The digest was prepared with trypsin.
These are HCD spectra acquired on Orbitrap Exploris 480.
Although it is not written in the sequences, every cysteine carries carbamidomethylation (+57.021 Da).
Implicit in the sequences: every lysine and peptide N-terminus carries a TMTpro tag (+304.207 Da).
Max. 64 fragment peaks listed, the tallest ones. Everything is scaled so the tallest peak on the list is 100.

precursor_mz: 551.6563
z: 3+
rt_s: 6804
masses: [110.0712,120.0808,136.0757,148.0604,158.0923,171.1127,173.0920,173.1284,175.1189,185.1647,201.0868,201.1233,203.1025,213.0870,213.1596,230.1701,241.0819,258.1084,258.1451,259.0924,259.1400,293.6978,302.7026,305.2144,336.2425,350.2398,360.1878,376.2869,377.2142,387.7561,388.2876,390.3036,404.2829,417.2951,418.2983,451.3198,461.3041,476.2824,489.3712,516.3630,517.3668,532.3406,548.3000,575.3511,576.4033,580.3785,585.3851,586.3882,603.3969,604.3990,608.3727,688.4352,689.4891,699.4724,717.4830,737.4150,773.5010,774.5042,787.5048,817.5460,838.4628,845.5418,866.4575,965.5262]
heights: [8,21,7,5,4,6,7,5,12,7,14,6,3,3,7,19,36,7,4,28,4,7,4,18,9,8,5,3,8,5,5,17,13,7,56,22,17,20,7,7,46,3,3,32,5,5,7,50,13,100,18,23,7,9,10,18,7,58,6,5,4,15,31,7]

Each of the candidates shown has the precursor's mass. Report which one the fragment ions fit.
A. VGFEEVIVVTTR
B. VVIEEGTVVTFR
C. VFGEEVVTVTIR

A, namely VGFEEVIVVTTR. Tally of matched b and y ions: 12 for A, 2 for B and 8 for C.

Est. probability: 0.99
Assignments: 120.08 -> F immonium, 158.09 -> y1-NH3, 175.12 -> y1, 259.14 -> y2-NH3, 305.21 -> whole tag, 360.19 -> y3-NH3, 376.29 -> a1, 377.21 -> y3, 404.28 -> b1, 461.30 -> b2, 476.28 -> y4, 575.35 -> y5, 580.38 -> a3, 608.37 -> b3, 688.44 -> y6, 737.42 -> b4, 787.50 -> y7, 838.46 -> a5, 866.46 -> b5, 965.53 -> b6